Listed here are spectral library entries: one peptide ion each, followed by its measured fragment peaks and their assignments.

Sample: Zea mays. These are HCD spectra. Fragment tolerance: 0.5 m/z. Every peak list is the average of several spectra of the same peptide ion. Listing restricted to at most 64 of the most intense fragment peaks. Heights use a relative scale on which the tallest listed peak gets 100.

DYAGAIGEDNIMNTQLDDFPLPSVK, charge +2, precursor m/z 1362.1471
129.3|13.0 136.1|11.8[imm(Y)] 147.1|11.1[y(1)]
175.2|9.0 212.2|9.2 225.3|9.0
227.3|11.4 235.2|10.6 244.2|10.5
251.1|9.5[a(2)] 266.3|12.9 279.2|10.1[b(2)]
284.2|11.0 305.2|10.6 315.3|13.2[y(3)-H2O]
333.3|8.9[y(3)] 343.2|10.0 356.3|9.5
376.2|9.8 388.3|10.2 407.2|17.7[b(4)]
412.4|14.6[y(4)-H2O] 416.2|9.1 430.3|100.0[y(4)]
431.3|26.8[y(4) 13C] 432.2|9.4 433.3|9.5
450.3|12.5[a(5)] 453.2|12.3 457.3|10.6
460.3|9.2[b(5)-H2O] 469.4|12.9 470.3|38.2
476.3|14.6 478.2|47.1[b(5)] 479.2|10.1[b(5) 13C]
512.3|12.3 529.3|17.1 555.3|11.1
566.4|11.7 583.3|13.7 591.3|11.1[b(6)]
640.5|54.5[y(6)] 641.4|25.6[y(6) 13C] 642.4|9.9
773.5|8.9 787.6|37.3[y(7)] 788.5|14.6[y(7) 13C]
902.7|20.5[y(8)] 1017.6|21.5[y(9)] 1071.7|9.9
1082.8|10.9 1130.8|22.7[y(10)] 1159.2|9.2[y(21)^2]
1227.1|11.8 1258.8|13.5[y(11)] 1259.7|10.2[y(11) 13C]
1359.8|18.2[y(12)] 1456.9|8.8 1457.8|9.3
1473.9|23.2[y(13)] 1474.9|16.5[y(13) 13C] 1604.8|29.5[y(14)]
1605.9|25.2[y(14) 13C]
Match confidence: 0.99